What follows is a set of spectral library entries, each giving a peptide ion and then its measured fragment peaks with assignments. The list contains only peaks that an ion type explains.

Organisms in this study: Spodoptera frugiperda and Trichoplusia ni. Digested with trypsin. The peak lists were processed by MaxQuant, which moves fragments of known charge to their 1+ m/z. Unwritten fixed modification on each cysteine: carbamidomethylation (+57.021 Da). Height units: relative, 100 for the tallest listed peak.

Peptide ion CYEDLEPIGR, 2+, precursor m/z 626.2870
133.043 22 a1+
136.076 43 imm(Y)
158.092 3 y1-NH3+
175.119 13 y1+
183.149 7 internal PI-CO
201.123 3 internal DL-CO
211.144 5 internal PI
215.114 3 y2-NH3+
229.118 3 internal DL
232.140 10 y2+
245.076 3 internal ED
268.166 4 internal PIG
293.113 3 internal YE
296.106 100 a2+
324.101 16 b2+
408.141 3 internal YED
425.250 11 y4-NH3+
442.277 62 y4+
453.143 8 b3+
553.309 5 y5-H2O+
568.170 5 b4+
571.320 16 y5+
684.403 36 y6+
799.430 29 y7+
910.459 11 y8-H2O+
928.472 43 y8+
1091.536 8 y9+
Match probability: 0.99

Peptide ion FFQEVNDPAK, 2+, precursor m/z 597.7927
120.081 100 imm(F)
129.102 6 y1-H2O+
130.086 10 y1-NH3+
141.102 2 internal PA-CO
147.113 12 y1+
169.097 3 internal PA
185.092 1 internal DP-CO
200.139 1 y2-H2O+
213.087 2 internal DP
214.119 1 internal VN
218.150 7 y2+
230.077 2 internal ND
230.113 2 internal QE-CO
240.098 2 internal QE-H2O
258.107 6 internal QE
267.149 40 a2+
276.134 5 internal FQ
295.144 6 b2+
297.192 2 y3-H2O+
315.203 51 y3+
329.145 2 internal VND
339.166 1 internal QEV-H2O
357.175 2 internal QEV
405.178 2 internal FQE
423.203 2 b3+
430.231 5 y4+
527.246 2 y5-NH3+
544.273 10 y5+
643.341 10 y6+
754.368 3 y7-H2O+
772.383 13 y7+
882.430 7 y8-H2O+
883.416 12 y8-NH3+
900.442 6 y8+
1047.511 2 y9+
Match probability: 0.99

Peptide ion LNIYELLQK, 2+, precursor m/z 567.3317
129.102 22 y1-H2O+
130.086 14 y1-NH3+
136.076 25 imm(Y)
147.113 20 y1+
199.180 12 internal LL-CO
200.139 33 a2+
211.108 30 b2-NH3+
215.139 7 internal EL-CO
225.123 6 internal EL-H2O
227.175 10 internal LL
228.134 100 b2+
242.150 18 internal LQ
243.133 12 internal EL
249.160 11 internal IY-CO
257.161 17 y2-H2O+
258.145 32 y2-NH3+
275.172 21 y2+
277.155 11 internal IY
293.113 24 internal YE
341.218 7 b3+
355.233 5 internal LLQ
356.216 9 internal ELL
388.255 19 y3+
406.197 37 internal IYE
501.340 16 y4+
519.285 11 internal IYEL
612.375 4 y5-H2O+
630.383 17 y5+
793.445 33 y6+
906.528 13 y7+
Match probability: 0.99

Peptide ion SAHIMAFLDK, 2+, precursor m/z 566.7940
110.072 100 imm(H)
120.081 85 imm(F)
129.102 50 y1-H2O+
130.086 32 y1-NH3+
131.082 9 a2+
147.113 49 y1+
159.076 6 b2+
203.084 5 internal MA
219.114 5 internal AF
223.155 21 internal HI-CO
244.129 5 y2-H2O+
251.150 19 internal HI
262.139 32 y2+
278.125 22 b3-H2O+
296.135 52 b3+
316.171 6 internal IMA
350.152 13 internal MAF
375.224 11 y3+
409.219 12 b4+
453.224 6 internal AHIM
463.237 6 internal IMAF
540.259 8 b5+
611.296 12 b6+
724.370 20 y6+
758.361 6 b7+
837.454 13 y7+
974.514 10 y8+
Match probability: 0.99

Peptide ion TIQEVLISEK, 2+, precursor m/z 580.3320
129.102 8 y1-H2O+
130.086 5 y1-NH3+
147.113 10 y1+
183.113 4 internal IS-H2O
187.144 100 a2+
201.123 3 internal IS
213.160 2 internal VL
215.139 11 b2+
229.118 3 internal EV
230.113 2 internal QE-CO
240.098 3 internal QE-H2O
242.150 3 internal IQ
258.108 8 internal QE
258.143 5 y2-H2O+
276.155 4 y2+
339.167 2 internal QEV-H2O
357.177 8 internal QEV
363.187 25 y3+
470.261 6 internal IQEV
476.272 14 y4+
589.356 12 y5+
688.424 8 y6+
817.468 8 y7+
927.515 16 y8-H2O+
928.501 10 y8-NH3+
945.526 12 y8+
Match probability: 0.99

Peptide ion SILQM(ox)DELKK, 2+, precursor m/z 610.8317
129.102 33 y1-H2O+
130.086 12 y1-NH3+
147.113 19 y1+
173.129 100 a2+
201.123 40 b2+
275.208 8 y2+
388.292 5 y3+
445.720 5 y7-NH3++
517.335 5 y4+
632.363 4 y5+
715.401 12 y6-CH4SO+
779.397 12 y6+
843.457 5 y7-CH4SO+
890.433 8 y7-NH3+
907.458 6 y7+
956.543 22 y8-CH4SO+
1020.540 20 y8+
Match probability: 0.99